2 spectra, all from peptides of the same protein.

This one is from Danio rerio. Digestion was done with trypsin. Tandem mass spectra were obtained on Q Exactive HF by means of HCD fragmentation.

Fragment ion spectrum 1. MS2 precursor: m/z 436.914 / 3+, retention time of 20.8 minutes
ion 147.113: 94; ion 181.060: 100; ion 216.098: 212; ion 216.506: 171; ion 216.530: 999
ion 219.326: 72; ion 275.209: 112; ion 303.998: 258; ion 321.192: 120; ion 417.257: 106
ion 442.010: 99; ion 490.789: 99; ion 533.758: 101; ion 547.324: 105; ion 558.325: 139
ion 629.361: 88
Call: SQLLTHAPADKK - confident
Identified fragments:
ion 147.113: 94 = y1; ion 181.060: 100 = ?; ion 216.098: 212 = b2; ion 216.506: 171 = ?; ion 216.530: 999 = ?
ion 219.326: 72 = ?; ion 275.209: 112 = y2; ion 303.998: 258 = ?; ion 321.192: 120 = ?; ion 417.257: 106 = ?
ion 442.010: 99 = ?; ion 490.789: 99 = ?; ion 533.758: 101 = ?; ion 547.324: 105 = y10(2+); ion 558.325: 139 = y5
ion 629.361: 88 = y6

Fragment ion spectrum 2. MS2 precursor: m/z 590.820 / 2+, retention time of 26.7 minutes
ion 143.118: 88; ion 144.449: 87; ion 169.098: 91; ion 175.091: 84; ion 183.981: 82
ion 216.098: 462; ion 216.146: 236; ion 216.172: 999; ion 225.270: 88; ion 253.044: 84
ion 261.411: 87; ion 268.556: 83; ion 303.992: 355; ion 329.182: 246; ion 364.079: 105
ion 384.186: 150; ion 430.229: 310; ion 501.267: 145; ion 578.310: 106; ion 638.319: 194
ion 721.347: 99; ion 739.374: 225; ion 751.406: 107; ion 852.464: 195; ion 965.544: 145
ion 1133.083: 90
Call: SQLLTHAPADK - confident
Identified fragments:
ion 143.118: 88 = ?; ion 144.449: 87 = ?; ion 169.098: 91 = internal AP; ion 175.091: 84 = ?; ion 183.981: 82 = ?
ion 216.098: 462 = b2; ion 216.146: 236 = ?; ion 216.172: 999 = ?; ion 225.270: 88 = ?; ion 253.044: 84 = ?
ion 261.411: 87 = ?; ion 268.556: 83 = ?; ion 303.992: 355 = ?; ion 329.182: 246 = b3; ion 364.079: 105 = ?
ion 384.186: 150 = ?; ion 430.229: 310 = y4; ion 501.267: 145 = y5; ion 578.310: 106 = ?; ion 638.319: 194 = ?
ion 721.347: 99 = ?; ion 739.374: 225 = y7; ion 751.406: 107 = b7; ion 852.464: 195 = y8; ion 965.544: 145 = y9
ion 1133.083: 90 = ?

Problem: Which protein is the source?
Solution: ATP-citrate synthase isoform X1 (aclya, A0AC58ILN4).

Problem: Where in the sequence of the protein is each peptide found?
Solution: SQLLTHAPADK (167-177), SQLLTHAPADKK (167-178).

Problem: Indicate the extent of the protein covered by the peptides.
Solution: 12 of 1092 amino acid residues (1%).